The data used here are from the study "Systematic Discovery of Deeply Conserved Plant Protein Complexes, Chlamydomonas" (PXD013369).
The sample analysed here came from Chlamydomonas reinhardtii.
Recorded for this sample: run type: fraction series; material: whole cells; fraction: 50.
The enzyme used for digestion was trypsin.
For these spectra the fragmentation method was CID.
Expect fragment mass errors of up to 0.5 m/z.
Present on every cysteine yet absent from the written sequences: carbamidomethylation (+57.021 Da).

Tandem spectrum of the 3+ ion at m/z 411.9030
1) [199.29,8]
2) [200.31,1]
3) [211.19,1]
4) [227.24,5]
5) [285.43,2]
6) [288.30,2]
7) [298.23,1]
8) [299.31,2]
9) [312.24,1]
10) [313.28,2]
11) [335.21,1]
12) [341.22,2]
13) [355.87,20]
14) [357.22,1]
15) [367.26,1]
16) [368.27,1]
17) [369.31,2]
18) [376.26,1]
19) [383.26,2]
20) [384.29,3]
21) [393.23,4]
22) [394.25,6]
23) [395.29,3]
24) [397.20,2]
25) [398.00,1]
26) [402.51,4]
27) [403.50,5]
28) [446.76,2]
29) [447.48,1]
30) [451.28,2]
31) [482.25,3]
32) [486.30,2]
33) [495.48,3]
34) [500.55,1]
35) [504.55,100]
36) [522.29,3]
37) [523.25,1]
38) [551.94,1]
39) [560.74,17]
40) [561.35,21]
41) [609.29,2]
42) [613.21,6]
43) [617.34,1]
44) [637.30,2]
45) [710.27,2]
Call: LLDRVDAYIR
Certainty: confident
Could also be: none
Modified residues: none; Theoretical neutral mass: 1232.6877 Da; Protein match: Clp R domain-containing protein (CHLRE_02g090850v5, A0A2K3E193); Protein positions: 158-167; Observed mass: 1232.687 Da
Ion assignments: y8++ (504.55) | y9++ (560.74) | a2+ (199.29) | b2+ (227.24) | y4+ (522.29) | y3+ (451.28) | b5++ (299.31) | b7-H2O++ (383.26)